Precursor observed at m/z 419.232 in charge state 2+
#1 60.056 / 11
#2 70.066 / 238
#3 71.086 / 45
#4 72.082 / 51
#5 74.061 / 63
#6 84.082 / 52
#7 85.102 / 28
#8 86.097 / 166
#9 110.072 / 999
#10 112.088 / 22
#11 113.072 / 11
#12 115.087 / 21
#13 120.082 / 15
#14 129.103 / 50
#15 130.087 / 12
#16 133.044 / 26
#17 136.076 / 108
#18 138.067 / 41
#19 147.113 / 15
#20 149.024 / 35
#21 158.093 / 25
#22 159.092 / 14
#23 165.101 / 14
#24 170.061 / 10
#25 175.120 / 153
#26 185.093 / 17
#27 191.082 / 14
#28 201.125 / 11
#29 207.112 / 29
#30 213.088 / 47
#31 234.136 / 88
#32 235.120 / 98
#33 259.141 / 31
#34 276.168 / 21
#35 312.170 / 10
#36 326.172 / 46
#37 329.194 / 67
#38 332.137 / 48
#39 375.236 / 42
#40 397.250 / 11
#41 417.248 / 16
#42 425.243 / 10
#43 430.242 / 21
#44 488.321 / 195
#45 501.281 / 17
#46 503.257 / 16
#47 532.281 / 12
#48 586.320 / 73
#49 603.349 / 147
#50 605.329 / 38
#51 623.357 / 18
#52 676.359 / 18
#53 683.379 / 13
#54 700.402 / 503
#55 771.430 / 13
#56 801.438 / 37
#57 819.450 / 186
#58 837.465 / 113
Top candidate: HPDLVTR, probability 99%
Modified residues: none; Calculated mass: 836.4505 Da; Share of listed intensity explained: 74%; Bond coverage: 6 of 6; Neutral mass: 836.449 Da
Ions assigned:
70.066 → imm P
72.082 → imm V
74.061 → imm T
86.097 → imm L/I
110.072 → imm H
112.088 → imm R-NH3
158.093 → y1-NH3
175.120 → y1
185.093 → internal PD-CO
201.125 → internal VT
213.088 → internal PD
235.120 → b2
259.141 → y2-NH3
276.168 → y2
326.172 → internal PDL
332.137 → b3-H2O
375.236 → y3
425.243 → internal PDLV
488.321 → y4
586.320 → y5-NH3
603.349 → y5
683.379 → y6-NH3
700.402 → y6
837.465 → precursor

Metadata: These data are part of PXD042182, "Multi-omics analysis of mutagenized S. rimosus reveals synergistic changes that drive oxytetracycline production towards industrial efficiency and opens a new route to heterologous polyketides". The sample comes from Streptomyces rimosus subsp. rimosus. Experimental condition: material: cells. Cleaved with trypsin. For these measurements the instrument was Q Exactive HF. Where isotope peaks gave a fragment's charge, it was converted to its singly charged m/z.